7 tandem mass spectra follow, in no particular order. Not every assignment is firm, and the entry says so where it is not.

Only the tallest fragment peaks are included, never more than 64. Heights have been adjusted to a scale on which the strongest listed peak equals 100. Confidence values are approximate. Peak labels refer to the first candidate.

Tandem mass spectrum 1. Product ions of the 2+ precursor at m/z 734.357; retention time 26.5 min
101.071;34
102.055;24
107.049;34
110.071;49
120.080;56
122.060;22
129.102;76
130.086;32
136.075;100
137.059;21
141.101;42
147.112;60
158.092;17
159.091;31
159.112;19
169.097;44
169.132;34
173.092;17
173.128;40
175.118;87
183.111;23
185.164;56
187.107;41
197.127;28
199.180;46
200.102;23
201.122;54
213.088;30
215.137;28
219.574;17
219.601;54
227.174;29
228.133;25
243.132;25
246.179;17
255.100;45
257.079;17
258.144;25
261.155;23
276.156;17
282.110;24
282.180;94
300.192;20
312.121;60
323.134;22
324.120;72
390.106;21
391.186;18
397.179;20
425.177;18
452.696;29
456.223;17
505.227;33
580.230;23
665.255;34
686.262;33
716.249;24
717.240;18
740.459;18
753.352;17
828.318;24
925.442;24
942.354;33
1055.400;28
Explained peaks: [(147.112, "y1+"), (276.156, "y2+"), (391.186, "y3+"), (505.227, "y4+"), (665.255, "y5+"), (828.318, "y6+"), (942.354, "y7+"), (187.107, "b2+"), (300.192, "b3+"), (129.102, "y1-H2O+"), (130.086, "y1-NH3+"), (258.144, "y2-H2O+"), (169.097, "b2-H2O+"), (282.180, "b3-H2O+"), (159.112, "a2+"), (390.106, "C[+57.0215]ND internal"), (102.055, "immonium E"), (136.075, "immonium Y")]
Plausible peptides:
1) VSLILNYC[+57.0215]NDEK, probability 0.99
Elemental formula: C63H102N16O22S
Calculated mass: 1466.7075 Da
Explained intensity: 33%

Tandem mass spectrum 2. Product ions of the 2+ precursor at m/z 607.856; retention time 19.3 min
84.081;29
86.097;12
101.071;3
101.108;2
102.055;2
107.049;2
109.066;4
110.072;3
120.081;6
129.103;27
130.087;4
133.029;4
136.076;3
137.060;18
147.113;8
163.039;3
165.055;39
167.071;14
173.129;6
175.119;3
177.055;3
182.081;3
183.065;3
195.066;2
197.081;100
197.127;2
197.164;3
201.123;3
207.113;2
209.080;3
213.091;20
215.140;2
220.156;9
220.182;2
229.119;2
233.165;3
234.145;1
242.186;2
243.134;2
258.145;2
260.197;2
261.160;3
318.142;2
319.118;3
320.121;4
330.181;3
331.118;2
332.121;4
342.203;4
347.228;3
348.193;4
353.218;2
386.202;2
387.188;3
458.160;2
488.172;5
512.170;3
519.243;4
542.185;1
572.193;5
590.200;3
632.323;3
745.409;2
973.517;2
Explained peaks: [(147.113, "y1+"), (519.243, "y4+"), (632.323, "y5+"), (745.409, "y6+"), (973.517, "y8+"), (242.186, "b2+"), (129.103, "y1-H2O+"), (130.087, "y1-NH3+"), (258.145, "y2-H2O+"), (386.202, "y3-H2O+"), (387.188, "y3-NH3+"), (353.218, "b3-H2O+"), (101.108, "a1+"), (84.081, "immonium K-NH3"), (86.097, "immonium L/I"), (101.071, "immonium Q"), (102.055, "immonium E")]
Plausible peptides:
1) KLEVLLDQEK, probability 0.90
Elemental formula: C54H95N13O18
Calculated mass: 1213.6918 Da
Explained intensity: 25%

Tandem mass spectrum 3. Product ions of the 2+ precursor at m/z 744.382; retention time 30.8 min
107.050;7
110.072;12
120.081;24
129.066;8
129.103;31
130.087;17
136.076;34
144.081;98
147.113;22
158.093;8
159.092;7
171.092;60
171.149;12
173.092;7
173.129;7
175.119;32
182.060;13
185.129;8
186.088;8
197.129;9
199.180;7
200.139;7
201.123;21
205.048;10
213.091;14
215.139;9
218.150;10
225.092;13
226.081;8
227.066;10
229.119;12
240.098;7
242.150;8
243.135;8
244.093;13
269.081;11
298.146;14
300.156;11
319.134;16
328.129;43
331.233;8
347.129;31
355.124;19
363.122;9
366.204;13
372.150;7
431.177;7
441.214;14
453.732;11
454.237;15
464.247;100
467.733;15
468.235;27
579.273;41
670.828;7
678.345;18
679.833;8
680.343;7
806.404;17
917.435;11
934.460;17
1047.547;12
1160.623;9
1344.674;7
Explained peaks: [(147.113, "y1+"), (218.150, "y2+"), (331.233, "y3+"), (680.343, "y12++"), (244.093, "b2+"), (372.150, "b3+"), (129.103, "y1-H2O+"), (130.087, "y1-NH3+"), (200.139, "y2-H2O+"), (201.123, "y2-NH3+"), (226.081, "b2-H2O+"), (227.066, "b2-NH3+"), (355.124, "b3-NH3+")]
Plausible peptides:
1) QDQLEDTVDILAK, probability 0.90
Elemental formula: C63H106N16O25
Calculated mass: 1486.7515 Da
Explained intensity: 16%

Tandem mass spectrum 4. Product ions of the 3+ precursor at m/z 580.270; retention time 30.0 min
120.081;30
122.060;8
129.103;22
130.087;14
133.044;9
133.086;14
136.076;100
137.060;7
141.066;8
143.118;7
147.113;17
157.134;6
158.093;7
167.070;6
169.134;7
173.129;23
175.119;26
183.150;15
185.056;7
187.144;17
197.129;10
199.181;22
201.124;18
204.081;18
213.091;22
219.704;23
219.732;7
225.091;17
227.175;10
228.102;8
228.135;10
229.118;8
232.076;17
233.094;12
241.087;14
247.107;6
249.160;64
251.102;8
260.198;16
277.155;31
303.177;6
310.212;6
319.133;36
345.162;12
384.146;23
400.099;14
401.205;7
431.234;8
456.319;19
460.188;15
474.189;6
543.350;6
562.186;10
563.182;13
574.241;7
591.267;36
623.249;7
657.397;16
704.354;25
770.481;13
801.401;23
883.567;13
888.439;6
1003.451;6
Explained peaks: [(175.119, "y1+"), (303.177, "y2+"), (431.234, "y3+"), (591.267, "y4+"), (704.354, "y5+"), (801.401, "y6+"), (401.205, "y6++"), (888.439, "y7+"), (1003.451, "y8+"), (232.076, "b2+"), (345.162, "b3+"), (460.188, "b4+"), (623.249, "b5+"), (158.093, "y1-NH3+"), (574.241, "y4-NH3+"), (133.044, "a1+"), (204.081, "a2+"), (136.076, "immonium Y")]
Plausible peptides:
1) C[+57.0215]ALDYLDSPLC[+57.0215]QQR, probability 0.99
Elemental formula: C72H115N21O25S2
Calculated mass: 1737.7814 Da
Explained intensity: 33%

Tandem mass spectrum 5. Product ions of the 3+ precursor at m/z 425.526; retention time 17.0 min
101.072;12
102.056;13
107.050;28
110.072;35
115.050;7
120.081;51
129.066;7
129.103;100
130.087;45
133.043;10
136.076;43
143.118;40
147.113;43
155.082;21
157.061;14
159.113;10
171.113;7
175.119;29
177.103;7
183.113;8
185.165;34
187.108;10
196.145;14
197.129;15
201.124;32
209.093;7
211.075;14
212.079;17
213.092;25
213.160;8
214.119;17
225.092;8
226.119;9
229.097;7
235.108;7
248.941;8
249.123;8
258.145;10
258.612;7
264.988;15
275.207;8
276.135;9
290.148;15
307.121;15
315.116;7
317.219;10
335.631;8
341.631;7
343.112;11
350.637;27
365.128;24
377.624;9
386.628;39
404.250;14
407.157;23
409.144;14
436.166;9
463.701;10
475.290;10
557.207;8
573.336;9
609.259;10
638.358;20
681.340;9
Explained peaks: [(147.113, "y1+"), (317.219, "y3+"), (159.113, "y3++"), (404.250, "y4+"), (475.290, "y5+"), (638.358, "y6+"), (129.103, "y1-H2O+"), (130.087, "y1-NH3+"), (187.108, "y2-NH3+"), (235.108, "a2+"), (258.145, "SLG internal"), (407.157, "ENY internal"), (102.056, "immonium E"), (120.081, "immonium F"), (136.076, "immonium Y")]
Plausible peptides:
1) DFMENYASLGK, probability 0.90
Elemental formula: C56H83N13O19S
Calculated mass: 1273.5649 Da
Explained intensity: 36%

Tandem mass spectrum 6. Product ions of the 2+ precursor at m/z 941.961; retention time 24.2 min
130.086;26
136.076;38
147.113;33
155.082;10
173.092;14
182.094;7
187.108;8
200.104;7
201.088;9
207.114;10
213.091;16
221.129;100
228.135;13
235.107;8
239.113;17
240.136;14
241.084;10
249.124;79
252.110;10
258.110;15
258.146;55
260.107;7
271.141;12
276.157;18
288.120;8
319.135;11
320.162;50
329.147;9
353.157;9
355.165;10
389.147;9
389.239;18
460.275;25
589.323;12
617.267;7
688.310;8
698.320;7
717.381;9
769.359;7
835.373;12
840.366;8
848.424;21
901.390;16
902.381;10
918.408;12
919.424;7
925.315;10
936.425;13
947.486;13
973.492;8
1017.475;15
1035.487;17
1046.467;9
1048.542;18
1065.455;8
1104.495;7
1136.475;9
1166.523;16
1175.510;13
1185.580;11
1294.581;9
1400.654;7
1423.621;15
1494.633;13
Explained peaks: [(147.113, "y1+"), (276.157, "y2+"), (389.239, "y3+"), (460.275, "y4+"), (589.323, "y5+"), (717.381, "y6+"), (848.424, "y7+"), (947.486, "y8+"), (1048.542, "y9+"), (1185.580, "y10+"), (249.124, "b2+"), (320.162, "b3+"), (698.320, "b6+"), (835.373, "b7+"), (936.425, "b8+"), (1035.487, "b9+"), (1166.523, "b10+"), (1294.581, "b11+"), (1423.621, "b12+"), (130.086, "y1-NH3+"), (258.146, "y2-H2O+"), (918.408, "b8-H2O+"), (1017.475, "b9-H2O+"), (221.129, "a2+"), (173.092, "EA-CO internal"), (201.088, "EA internal"), (207.114, "AY-CO internal"), (235.107, "AY internal"), (239.113, "HT internal"), (252.110, "NH internal"), (258.110, "QE internal"), (260.107, "MQ internal"), (329.147, "QEA internal"), (353.157, "TNH internal"), (389.147, "MQE internal"), (136.076, "immonium Y")]
Plausible peptides:
1) TFAYTNHTVMQEALEK, probability 0.99
Elemental formula: C83H127N21O27S
Calculated mass: 1881.8931 Da
Explained intensity: 74%

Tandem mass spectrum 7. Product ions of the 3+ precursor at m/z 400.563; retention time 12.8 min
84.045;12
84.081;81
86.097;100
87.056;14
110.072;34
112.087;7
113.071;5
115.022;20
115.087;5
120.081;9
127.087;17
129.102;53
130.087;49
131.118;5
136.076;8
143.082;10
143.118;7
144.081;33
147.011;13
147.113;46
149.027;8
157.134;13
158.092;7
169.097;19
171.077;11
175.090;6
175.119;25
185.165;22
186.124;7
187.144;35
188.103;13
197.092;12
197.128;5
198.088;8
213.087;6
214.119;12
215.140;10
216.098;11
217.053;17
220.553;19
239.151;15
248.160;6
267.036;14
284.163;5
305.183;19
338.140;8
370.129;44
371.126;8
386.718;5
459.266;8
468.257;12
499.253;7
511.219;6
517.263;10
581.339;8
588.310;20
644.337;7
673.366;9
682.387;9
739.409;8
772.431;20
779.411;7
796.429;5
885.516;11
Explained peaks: [(147.113, "y1+"), (885.516, "y7+"), (158.092, "b3++"), (129.102, "y1-H2O+"), (130.087, "y1-NH3+"), (84.081, "immonium K-NH3"), (86.097, "immonium L/I"), (87.056, "immonium N"), (110.072, "immonium H"), (112.087, "immonium R-NH3"), (120.081, "immonium F")]
Plausible peptides:
1) GRTRHFIANK, probability 0.60

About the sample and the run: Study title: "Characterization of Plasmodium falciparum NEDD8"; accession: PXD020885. This one is from Saccharomyces cerevisiae. The study asks whether Plasmodium falciparum NEDD8 is a functional NEDD8 that conjugates to cullins. HA-tagged PfNEDD8 or yeast Rub1 was expressed in a Saccharomyces cerevisiae rub1 deletion strain, and anti-HA immunoprecipitates were analysed by mass spectrometry in three independent experiments. Immunoprecipitates from the wild type strain served as the negative control. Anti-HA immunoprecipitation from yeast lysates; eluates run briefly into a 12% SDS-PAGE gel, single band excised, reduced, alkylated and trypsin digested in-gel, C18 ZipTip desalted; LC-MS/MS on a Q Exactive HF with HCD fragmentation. Conditions of this sample: strain: BY4741; material: anti-HA immunoprecipitate of cell lysate; genotype: rub1 deletion expressing HA-tagged P. falciparum NEDD8; treatment: anti-HA immunoprecipitation; medium: YPD; extract: in-gel tryptic digest. Proteolytic enzyme: trypsin. Fragment spectra were generated by HCD and measured on Q Exactive HF.